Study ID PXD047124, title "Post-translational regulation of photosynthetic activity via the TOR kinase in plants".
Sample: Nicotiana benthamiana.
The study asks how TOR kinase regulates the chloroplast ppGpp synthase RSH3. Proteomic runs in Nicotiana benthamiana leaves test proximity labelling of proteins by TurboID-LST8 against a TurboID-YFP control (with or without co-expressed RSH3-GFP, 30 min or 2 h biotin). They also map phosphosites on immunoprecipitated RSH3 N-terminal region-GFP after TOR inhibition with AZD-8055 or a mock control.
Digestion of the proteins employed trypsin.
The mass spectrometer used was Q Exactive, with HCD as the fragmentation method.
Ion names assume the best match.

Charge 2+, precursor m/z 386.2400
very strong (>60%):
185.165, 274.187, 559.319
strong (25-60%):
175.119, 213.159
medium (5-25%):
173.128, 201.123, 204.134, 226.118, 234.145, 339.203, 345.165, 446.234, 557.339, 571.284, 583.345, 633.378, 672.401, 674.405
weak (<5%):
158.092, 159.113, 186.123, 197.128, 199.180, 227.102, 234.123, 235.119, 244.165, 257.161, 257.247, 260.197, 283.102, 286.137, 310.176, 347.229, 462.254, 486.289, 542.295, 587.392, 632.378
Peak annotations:
274.187 y2
559.319 y5
185.165 a2
213.159 b2
175.119 y1
446.234 y4
672.401 y6
286.137 int LGD
257.161 y2-NH3
542.295 y5-NH3
158.092 y1-NH3
Peptide: VILGDVR
Estimated probability: 0.99
Elemental formula: C34H62N10O10
Intensity explained: 71%
Bonds covered: 5 of 6
Measured neutral mass: 770.465 Da